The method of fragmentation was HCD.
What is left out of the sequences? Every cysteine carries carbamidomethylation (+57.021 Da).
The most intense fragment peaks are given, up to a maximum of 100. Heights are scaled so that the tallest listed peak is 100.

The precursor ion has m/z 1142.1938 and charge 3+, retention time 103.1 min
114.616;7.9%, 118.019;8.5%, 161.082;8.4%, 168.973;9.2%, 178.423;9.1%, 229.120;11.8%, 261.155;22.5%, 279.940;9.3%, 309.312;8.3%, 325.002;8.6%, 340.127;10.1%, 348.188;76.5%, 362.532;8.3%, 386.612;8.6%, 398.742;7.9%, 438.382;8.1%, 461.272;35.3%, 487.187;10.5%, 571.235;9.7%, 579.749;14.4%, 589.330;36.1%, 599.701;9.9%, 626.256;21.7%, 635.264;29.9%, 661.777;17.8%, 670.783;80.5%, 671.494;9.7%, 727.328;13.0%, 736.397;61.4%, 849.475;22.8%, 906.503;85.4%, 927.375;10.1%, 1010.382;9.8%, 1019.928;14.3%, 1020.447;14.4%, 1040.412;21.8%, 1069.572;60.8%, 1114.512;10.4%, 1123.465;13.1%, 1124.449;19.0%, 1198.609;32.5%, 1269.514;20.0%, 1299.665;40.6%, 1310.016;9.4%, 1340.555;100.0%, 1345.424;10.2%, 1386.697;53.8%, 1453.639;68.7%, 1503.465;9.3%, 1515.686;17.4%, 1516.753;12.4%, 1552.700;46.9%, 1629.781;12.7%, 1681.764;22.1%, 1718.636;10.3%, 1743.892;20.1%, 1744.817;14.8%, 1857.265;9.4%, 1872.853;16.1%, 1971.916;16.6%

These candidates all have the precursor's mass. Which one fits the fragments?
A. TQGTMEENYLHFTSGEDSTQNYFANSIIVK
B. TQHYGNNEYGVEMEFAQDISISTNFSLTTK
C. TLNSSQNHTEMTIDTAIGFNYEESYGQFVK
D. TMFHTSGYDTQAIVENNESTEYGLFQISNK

D. Per candidate, the matched b and y ions number 1 for A, 1 for B, 1 for C and 24 for D.

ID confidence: 99%
What each peak is:
ion	m/z
b12	1340.555
y8	906.503
b12++	670.783
y3	348.188
b13	1453.639
y6	736.397
y9	1069.572
y12	1386.697
b14	1552.700
y11	1299.665
y5	589.330
y4	461.272
y10	1198.609
b11++	635.264
y7	849.475
y2	261.155
b15	1681.764
b9	1040.412
b11-H2O++	626.256
b11	1269.514
b12-H2O++	661.777
y17	1971.916
y16	1872.853
b10-H2O	1123.465
b13++	727.328
y14	1629.781
VE internal	229.120
b10++	571.235